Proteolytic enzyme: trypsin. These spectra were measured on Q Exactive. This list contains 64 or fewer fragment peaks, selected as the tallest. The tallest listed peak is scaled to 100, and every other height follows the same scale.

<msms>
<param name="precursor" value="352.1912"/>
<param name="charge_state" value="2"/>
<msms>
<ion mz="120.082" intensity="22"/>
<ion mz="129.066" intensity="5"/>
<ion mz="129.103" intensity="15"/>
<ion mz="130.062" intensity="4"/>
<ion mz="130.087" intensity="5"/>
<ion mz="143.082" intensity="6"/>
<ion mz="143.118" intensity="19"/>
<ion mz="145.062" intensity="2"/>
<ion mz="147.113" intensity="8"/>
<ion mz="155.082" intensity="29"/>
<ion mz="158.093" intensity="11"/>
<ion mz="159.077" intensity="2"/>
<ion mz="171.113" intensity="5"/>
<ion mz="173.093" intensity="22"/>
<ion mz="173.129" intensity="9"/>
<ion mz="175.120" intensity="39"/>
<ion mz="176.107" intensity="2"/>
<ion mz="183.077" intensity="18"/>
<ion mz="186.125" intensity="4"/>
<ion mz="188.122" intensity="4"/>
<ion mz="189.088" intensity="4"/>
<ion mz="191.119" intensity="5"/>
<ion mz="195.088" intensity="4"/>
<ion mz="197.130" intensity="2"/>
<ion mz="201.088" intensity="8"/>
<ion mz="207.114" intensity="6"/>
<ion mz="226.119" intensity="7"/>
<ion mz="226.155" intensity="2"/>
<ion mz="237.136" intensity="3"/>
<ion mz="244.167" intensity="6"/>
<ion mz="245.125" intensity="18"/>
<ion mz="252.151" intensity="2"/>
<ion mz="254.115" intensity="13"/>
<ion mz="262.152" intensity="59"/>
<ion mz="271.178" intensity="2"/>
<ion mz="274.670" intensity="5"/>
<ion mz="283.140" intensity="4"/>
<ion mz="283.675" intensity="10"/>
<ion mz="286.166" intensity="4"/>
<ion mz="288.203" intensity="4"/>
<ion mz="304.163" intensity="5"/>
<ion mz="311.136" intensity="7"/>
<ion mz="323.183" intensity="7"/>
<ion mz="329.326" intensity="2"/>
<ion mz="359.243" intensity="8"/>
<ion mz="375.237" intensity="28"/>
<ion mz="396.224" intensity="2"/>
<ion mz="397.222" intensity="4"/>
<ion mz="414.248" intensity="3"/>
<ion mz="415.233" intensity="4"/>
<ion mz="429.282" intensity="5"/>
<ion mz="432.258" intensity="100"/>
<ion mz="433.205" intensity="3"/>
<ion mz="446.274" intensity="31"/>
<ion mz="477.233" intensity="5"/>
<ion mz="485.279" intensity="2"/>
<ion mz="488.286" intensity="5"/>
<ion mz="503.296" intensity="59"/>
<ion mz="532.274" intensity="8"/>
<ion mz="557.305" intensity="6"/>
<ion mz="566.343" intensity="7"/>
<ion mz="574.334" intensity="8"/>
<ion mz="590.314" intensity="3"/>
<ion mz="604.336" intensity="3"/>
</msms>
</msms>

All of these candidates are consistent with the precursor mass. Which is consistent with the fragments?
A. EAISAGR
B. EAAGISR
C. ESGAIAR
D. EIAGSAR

(B)
Totals of matched b and y ions: 5 for A, 8 for B, 3 for C and 2 for D.

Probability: 99%
Fragment matches: 129.066 (internal AG); 143.082 (internal AA); 143.118 (internal GI-CO); 158.093 (y1-NH3); 171.113 (internal GI); 173.093 (a2); 175.120 (y1); 183.077 (b2-H2O); 201.088 (b2); 245.125 (y2-NH3); 252.151 (y5²⁺); 254.115 (b3-H2O); 262.152 (y2); 311.136 (b4-H2O); 375.237 (y3); 414.248 (y4-H2O); 415.233 (y4-NH3); 432.258 (y4); 503.296 (y5); 557.305 (y6-NH3); 574.334 (y6)